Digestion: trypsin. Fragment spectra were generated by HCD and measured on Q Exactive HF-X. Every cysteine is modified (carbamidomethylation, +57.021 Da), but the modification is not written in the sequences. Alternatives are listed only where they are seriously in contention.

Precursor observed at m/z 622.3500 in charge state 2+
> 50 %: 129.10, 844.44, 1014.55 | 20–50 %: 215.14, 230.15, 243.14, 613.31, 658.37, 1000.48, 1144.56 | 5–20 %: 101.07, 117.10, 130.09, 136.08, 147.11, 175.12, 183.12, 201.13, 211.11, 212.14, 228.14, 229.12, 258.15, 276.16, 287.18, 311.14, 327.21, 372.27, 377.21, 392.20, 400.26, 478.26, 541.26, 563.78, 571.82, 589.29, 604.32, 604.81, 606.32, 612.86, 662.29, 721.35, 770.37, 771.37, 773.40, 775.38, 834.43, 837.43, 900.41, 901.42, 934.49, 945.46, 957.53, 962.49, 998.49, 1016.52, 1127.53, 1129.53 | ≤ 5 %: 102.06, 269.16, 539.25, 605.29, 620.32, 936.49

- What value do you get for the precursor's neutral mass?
  Computed: 1242.685 Da. Method: (m/z − 1.00728) × 2.

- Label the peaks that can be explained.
  y1+ = 175.12; y6+ = 658.37; y7+ = 773.40; y8+ = 844.44; y9+ = 957.53; y10+ = 1014.55; y11++ = 571.82; b2+ = 230.15; b3+ = 287.18; b4+ = 400.26; b2-H2O+ = 212.14; b3-H2O+ = 269.16; a4+ = 372.27

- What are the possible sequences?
  1. TKGIADGNVVNR: confident